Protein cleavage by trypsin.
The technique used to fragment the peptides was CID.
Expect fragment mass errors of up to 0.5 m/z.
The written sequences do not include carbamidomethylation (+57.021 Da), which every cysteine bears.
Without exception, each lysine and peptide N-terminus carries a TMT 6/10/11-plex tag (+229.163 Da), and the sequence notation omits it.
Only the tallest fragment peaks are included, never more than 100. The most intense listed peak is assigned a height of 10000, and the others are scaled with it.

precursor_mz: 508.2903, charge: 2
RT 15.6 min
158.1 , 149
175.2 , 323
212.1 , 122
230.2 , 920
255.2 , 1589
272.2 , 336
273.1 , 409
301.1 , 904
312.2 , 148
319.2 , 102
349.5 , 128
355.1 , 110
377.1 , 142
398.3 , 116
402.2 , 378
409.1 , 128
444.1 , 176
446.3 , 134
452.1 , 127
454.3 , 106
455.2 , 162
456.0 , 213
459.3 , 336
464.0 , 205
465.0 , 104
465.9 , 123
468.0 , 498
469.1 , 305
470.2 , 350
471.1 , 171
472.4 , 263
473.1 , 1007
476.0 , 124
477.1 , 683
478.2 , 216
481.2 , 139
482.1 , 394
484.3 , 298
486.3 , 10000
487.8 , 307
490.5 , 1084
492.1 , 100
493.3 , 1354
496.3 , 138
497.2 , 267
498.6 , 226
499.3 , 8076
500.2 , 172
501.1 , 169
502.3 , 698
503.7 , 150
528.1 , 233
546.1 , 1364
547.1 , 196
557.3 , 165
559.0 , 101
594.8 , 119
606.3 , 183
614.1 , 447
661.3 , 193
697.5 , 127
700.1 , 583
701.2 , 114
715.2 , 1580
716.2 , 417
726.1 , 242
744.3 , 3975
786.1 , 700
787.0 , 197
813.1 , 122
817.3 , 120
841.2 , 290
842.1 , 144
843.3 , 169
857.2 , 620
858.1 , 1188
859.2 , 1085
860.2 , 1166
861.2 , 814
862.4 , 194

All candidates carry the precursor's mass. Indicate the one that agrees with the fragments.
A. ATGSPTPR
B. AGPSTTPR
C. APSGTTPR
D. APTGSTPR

A, sequence ATGSPTPR. The b and y ion matches total 12 for A, 7 for B, 7 for C and 9 for D.

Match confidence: confident
Interpreted peaks:
272.2 → y2
273.1 → a1
301.1 → b1
402.2 → b2
459.3 → b3
470.2 → y4
499.3 → parent-H2O++
528.1 → b4-H2O
546.1 → b4
547.1 → b4 13C
614.1 → y6
715.2 → y7
716.2 → y7 13C
744.3 → b6
841.2 → b7
842.1 → b7 13C